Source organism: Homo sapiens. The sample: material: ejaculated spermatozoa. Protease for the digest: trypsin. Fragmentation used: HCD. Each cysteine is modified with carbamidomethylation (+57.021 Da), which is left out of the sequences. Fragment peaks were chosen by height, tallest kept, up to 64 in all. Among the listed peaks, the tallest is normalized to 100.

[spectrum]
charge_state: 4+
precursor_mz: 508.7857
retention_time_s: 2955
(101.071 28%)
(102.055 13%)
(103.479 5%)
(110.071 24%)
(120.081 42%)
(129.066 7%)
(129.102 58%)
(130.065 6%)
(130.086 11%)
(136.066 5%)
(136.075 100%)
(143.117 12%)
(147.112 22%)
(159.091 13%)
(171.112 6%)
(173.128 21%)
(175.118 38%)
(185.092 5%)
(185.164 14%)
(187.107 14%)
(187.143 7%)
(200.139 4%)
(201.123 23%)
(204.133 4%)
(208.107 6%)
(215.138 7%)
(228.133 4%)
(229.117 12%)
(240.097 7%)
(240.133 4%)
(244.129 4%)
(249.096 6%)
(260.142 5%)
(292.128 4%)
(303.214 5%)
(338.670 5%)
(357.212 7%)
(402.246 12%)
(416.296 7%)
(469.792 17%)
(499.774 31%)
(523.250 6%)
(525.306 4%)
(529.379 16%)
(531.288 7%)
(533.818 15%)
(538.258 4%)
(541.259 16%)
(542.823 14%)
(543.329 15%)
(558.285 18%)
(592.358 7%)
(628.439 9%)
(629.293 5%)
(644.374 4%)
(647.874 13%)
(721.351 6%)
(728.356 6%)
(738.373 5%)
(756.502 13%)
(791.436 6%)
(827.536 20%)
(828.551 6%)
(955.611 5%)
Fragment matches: y1 175.118 | y2 303.214 | y3 416.296 | y4 529.379 | y5 628.439 | y6 756.502 | y7 827.536 | y8 955.611 | y9(2+) 542.823 | y10(2+) 592.358 | b2 244.129 | b3 357.212 | b5 558.285 | b6 721.351 | y3-17(2+) 200.139 | y8-17(2+) 469.792 | y9-18(2+) 533.818 | y11-17(2+) 647.874 | b5-17 541.259 | imm Q 101.071 | imm E 102.055 | imm Y 136.075 | y9(2+) 13C 543.329
Possible peptides:
#1 KDISNYQVEQAQVLLKR (confident, 99%)
Mods: none; Calculated monoisotopic mass: 2031.1113 Da; Backbone bonds with an ion: 14 of 16; Protein's organism: Homo sapiens